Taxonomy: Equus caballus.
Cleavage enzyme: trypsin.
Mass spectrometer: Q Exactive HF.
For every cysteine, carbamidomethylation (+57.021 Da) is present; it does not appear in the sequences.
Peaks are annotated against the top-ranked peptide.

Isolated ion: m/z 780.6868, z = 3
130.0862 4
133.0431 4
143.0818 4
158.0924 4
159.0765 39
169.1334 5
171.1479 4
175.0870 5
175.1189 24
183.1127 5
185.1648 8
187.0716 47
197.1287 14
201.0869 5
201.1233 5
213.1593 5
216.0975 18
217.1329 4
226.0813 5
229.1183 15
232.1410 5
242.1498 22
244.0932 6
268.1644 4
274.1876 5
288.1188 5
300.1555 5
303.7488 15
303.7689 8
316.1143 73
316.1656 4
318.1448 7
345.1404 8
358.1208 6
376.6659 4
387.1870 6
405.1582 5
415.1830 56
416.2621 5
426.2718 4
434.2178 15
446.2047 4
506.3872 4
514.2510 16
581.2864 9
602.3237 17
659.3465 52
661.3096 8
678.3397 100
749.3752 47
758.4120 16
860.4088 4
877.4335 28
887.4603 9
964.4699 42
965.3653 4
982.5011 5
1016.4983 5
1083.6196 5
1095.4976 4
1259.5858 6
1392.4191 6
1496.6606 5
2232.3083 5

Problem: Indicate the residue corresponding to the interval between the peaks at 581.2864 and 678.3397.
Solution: The distance between the peaks is 97.0533, which fits the residue mass of proline (P), 97.0528.

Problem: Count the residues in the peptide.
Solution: The peptide has 21 residues.

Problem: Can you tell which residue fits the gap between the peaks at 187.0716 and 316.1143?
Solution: Gap: 129.0427 | Match: glutamate (E) | Residue mass: 129.0426

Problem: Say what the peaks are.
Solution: immonium C(cam) at 133.04, y1-NH3 at 158.09, a2 at 159.08, y1 at 175.12, internal-VL-CO at 185.16, b2 at 187.07, internal-AE at 201.09, internal-EV-CO at 201.12, internal-VL at 213.16, internal-SQ at 216.10, internal-EN-H2O at 226.08, internal-EV at 229.12, internal-EN at 244.09, y2 at 274.19, a3 at 288.12, internal-AEV at 300.16, b3 at 316.11, internal-APF at 316.17, internal-TEN at 345.14, a4 at 387.19, internal-PFC at 405.16, b4 at 415.18, y3 at 434.22, b5 at 514.25, y4 at 581.29, y5-NH3 at 661.31, y5 at 678.34, y6 at 749.38, y7-NH3 at 860.41, y7 at 877.43, y8 at 964.47, y9 at 1095.50, y13 at 1496.66

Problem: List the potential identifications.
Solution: DAEVVLCGGTENMSQAPFCVR
Probability correct: 99%

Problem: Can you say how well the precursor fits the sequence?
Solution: Compared with the calculated m/z (780.6854), the error amounts to +1.8 ppm.

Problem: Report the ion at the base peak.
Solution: Ion: y5. m/z: 678.3397. Corresponds to the last 5 residues (PFCVR), charge 1+.